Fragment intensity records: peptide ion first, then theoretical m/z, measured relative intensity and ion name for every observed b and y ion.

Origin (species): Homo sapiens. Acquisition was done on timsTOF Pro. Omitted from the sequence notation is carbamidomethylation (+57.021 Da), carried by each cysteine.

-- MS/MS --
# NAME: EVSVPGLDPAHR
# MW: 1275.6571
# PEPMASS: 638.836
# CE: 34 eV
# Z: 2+
#1 m/z=480.268; relInt=90; annotation=y4+
#2 m/z=569.293; relInt=47; annotation=b6+
#3 m/z=708.379; relInt=5; annotation=y6+
#4 m/z=765.400; relInt=50; annotation=y7+
#5 m/z=862.453; relInt=100; annotation=y8+
#6 m/z=961.521; relInt=32; annotation=y9+

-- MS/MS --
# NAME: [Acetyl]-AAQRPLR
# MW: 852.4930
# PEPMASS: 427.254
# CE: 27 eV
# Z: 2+
#1 m/z=288.203; relInt=23; annotation=y2+
#2 m/z=385.256; relInt=100; annotation=y3+
#3 m/z=469.252; relInt=23; annotation=b4+
#4 m/z=541.357; relInt=21; annotation=y4+
#5 m/z=566.305; relInt=5; annotation=b5+
#6 m/z=669.415; relInt=17; annotation=y5+
#7 m/z=679.389; relInt=31; annotation=b6+
#8 m/z=740.453; relInt=14; annotation=y6+

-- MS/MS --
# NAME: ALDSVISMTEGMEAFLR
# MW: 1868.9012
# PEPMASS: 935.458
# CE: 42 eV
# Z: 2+
#1 m/z=288.203; relInt=77; annotation=y2+
#2 m/z=300.155; relInt=49; annotation=b3+
#3 m/z=387.187; relInt=74; annotation=b4+
#4 m/z=435.271; relInt=90; annotation=y3+
#5 m/z=486.256; relInt=79; annotation=b5+
#6 m/z=506.309; relInt=55; annotation=y4+
#7 m/z=599.340; relInt=100; annotation=b6+
#8 m/z=635.351; relInt=51; annotation=y5+
#9 m/z=766.392; relInt=50; annotation=y6+
#10 m/z=817.412; relInt=60; annotation=b8+
#11 m/z=823.413; relInt=78; annotation=y7+
#12 m/z=952.456; relInt=50; annotation=y8+
#13 m/z=1053.503; relInt=76; annotation=y9+
#14 m/z=1184.544; relInt=57; annotation=y10+
#15 m/z=1271.576; relInt=15; annotation=y11+
#16 m/z=1384.660; relInt=36; annotation=y12+

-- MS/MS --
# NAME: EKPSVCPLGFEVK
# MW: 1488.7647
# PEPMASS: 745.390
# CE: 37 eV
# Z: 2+
#1 m/z=246.181; relInt=13; annotation=y2+
#2 m/z=258.145; relInt=18; annotation=b2+
#3 m/z=355.198; relInt=15; annotation=b3+
#4 m/z=375.224; relInt=15; annotation=y3+
#5 m/z=442.230; relInt=11; annotation=b4+
#6 m/z=522.292; relInt=5; annotation=y4+
#7 m/z=541.298; relInt=22; annotation=b5+
#8 m/z=579.314; relInt=24; annotation=y5+
#9 m/z=692.398; relInt=18; annotation=y6+
#10 m/z=701.329; relInt=15; annotation=b6+
#11 m/z=789.451; relInt=100; annotation=y7+
#12 m/z=911.466; relInt=14; annotation=b8+
#13 m/z=949.481; relInt=50; annotation=y8+
#14 m/z=968.487; relInt=6; annotation=b9+
#15 m/z=1048.550; relInt=26; annotation=y9+
#16 m/z=1115.555; relInt=3; annotation=b10+
#17 m/z=1135.582; relInt=19; annotation=y10+
#18 m/z=1232.634; relInt=60; annotation=y11+
#19 m/z=1244.598; relInt=12; annotation=b11+
#20 m/z=1343.666; relInt=1; annotation=b12+
#21 m/z=1360.729; relInt=2; annotation=y12+

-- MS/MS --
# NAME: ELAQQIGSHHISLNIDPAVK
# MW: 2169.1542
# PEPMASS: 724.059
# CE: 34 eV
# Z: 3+
#1 m/z=243.134; relInt=100; annotation=b2+
#2 m/z=246.181; relInt=21; annotation=y2+
#3 m/z=317.218; relInt=23; annotation=y3+
#4 m/z=414.271; relInt=77; annotation=y4+
#5 m/z=442.230; relInt=55; annotation=b4+
#6 m/z=529.298; relInt=21; annotation=y5+
#7 m/z=570.288; relInt=54; annotation=b5+
#8 m/z=651.333; relInt=34; annotation=b12++
#9 m/z=672.375; relInt=40; annotation=y12++
#10 m/z=683.372; relInt=34; annotation=b6+
#11 m/z=707.875; relInt=51; annotation=b13++
#12 m/z=744.402; relInt=97; annotation=y14++
#13 m/z=756.425; relInt=33; annotation=y7+
#14 m/z=800.944; relInt=95; annotation=y15++
#15 m/z=821.439; relInt=37; annotation=b15++
#16 m/z=864.973; relInt=41; annotation=y16++
#17 m/z=878.952; relInt=82; annotation=b16++
#18 m/z=929.003; relInt=65; annotation=y17++
#19 m/z=956.541; relInt=30; annotation=y9+
#20 m/z=964.485; relInt=74; annotation=b9+
#21 m/z=964.521; relInt=31; annotation=y18++
#22 m/z=1069.625; relInt=16; annotation=y10+
#23 m/z=1206.684; relInt=52; annotation=y11+
#24 m/z=1214.628; relInt=29; annotation=b11+